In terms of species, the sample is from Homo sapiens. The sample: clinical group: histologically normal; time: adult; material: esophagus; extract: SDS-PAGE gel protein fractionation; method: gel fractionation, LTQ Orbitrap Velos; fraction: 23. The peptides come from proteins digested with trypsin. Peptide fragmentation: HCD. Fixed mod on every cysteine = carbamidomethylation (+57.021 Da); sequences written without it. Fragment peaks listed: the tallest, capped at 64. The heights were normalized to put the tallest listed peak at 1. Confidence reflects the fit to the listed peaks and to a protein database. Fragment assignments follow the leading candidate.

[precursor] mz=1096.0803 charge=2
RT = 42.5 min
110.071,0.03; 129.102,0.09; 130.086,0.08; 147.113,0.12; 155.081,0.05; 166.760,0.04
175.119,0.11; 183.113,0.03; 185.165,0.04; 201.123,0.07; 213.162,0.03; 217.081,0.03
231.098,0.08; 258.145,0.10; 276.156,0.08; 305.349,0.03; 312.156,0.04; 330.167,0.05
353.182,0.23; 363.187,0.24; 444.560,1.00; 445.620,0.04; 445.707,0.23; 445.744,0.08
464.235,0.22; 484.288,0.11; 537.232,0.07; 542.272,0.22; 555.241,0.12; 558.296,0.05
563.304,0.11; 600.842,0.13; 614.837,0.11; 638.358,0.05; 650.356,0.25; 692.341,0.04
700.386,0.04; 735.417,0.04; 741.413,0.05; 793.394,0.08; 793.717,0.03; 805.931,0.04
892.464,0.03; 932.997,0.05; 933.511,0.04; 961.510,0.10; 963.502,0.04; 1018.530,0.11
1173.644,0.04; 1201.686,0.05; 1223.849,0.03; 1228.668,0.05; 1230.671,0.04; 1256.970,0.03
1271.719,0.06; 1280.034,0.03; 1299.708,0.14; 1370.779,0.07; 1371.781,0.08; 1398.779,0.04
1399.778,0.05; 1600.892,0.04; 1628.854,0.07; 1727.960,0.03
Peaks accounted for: y1 +K 147.113, y2 +E 276.156, y3 +S 363.187, y4 +T 464.235, y5 +V 563.304, y6 +E 692.341, y7 +T 793.394, y8 +V 892.464, y9 +A 963.502, y11 +PL 1173.644, y12 +G 1230.671, b2 +VL 213.162, b4 +DR 484.288, b6 +PG 638.358, b7 +P 735.417, b9 +PE 961.510, b10 +G 1018.530, b11++ +P 558.296, b12 +L 1228.668, b12++ 614.837, b13 +A 1299.708, b13++ 650.356, b14 +V 1398.779, b16 +TE 1628.854, y1-H2O 129.102, y1-NH3 130.086, y2-H2O 258.145, b15-H2O++ 741.413, a2 185.165, a9 933.511, a13 1271.719, a14 1370.779, int. PG 155.081, int. VT-H2O 183.113, int. VT 201.123, int. SE 217.081, int. TE 231.098, int. VTE-H2O 312.156, int. VTE 330.167, a14 13C 1371.781, b14 13C 1399.778
Candidate: VLDRPGPPEGPLAVTEVTSEK
Chance of being right: 99%
Modifications: none | Calculated mass: 2190.1532 Da | Error: -3.3 ppm | Intensity explained: 54% | Source protein: Titin (TTN, Q8WZ42) | Protein's organism: Homo sapiens | Neutral mass: 2190.146 Da | Stretches of unproven order: V1-L2, D3-R4, P5-G6, P8-E9